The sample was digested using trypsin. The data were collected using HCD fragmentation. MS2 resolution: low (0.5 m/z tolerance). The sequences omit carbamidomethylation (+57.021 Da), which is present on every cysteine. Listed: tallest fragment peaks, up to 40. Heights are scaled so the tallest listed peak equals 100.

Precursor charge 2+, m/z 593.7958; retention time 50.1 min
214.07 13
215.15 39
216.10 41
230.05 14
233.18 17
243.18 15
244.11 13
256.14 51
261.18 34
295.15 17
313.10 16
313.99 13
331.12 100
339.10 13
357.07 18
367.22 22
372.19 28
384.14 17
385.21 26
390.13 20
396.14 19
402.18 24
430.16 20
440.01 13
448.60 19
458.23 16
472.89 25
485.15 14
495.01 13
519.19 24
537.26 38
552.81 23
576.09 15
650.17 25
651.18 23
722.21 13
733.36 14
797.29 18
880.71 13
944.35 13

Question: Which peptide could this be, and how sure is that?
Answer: ELFM(ox)LFENK - near certain

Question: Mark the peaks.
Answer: 215.15 [a2] | 243.18 [b2 or y2-H2O] | 261.18 [y2] | 372.19 [b3-H2O or y3-H2O] | 390.13 [y3 or b3] | 472.89 [y7 2+] | 519.19 [b4-H2O or y4-H2O] | 537.26 [y4] | 650.17 [b5 or y5] | 797.29 [y6 or b6] | 944.35 [y7]